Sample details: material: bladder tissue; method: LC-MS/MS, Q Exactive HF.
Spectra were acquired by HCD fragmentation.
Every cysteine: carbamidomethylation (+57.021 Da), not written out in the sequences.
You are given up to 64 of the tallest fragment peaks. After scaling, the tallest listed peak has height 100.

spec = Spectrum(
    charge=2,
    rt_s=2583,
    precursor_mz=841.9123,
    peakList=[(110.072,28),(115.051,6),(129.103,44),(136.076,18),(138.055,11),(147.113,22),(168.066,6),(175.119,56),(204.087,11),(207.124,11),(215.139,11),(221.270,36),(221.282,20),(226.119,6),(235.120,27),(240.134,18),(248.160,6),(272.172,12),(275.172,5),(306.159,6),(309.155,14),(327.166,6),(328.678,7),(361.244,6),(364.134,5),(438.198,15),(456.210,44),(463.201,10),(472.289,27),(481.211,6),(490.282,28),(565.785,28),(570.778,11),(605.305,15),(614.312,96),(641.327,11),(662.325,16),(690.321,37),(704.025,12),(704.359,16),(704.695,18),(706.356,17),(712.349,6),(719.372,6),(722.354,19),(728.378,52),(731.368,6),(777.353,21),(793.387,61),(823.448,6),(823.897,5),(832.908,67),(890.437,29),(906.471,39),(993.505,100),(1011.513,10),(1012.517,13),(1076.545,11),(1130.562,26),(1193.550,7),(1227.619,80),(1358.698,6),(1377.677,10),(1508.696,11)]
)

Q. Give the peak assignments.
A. 175.119: y1 | 306.159: y2 | 490.282: y4 | 706.356: y6 | 793.387: y7 | 906.471: y8 | 993.505: y9 | 1130.562: y10 | 565.785: y10²⁺ | 1227.619: y11 | 614.312: y11²⁺ | 722.354: y13²⁺ | 240.134: b2 | 327.166: b3 | 456.210: b4 | 690.321: b6 | 777.353: b7 | 890.437: b8 | 1193.550: b11 | 1377.677: b13 | 1508.696: b14 | 605.305: y11-H2O²⁺ | 309.155: b3-H2O | 438.198: b4-H2O | 662.325: a6 | 832.908: precursor-H2O²⁺ | 207.124: internal PH-CO | 235.120: internal PH | 110.072: imm(H)

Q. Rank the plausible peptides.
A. [-17.0265]-QKSEPHSLSSEALMR - firm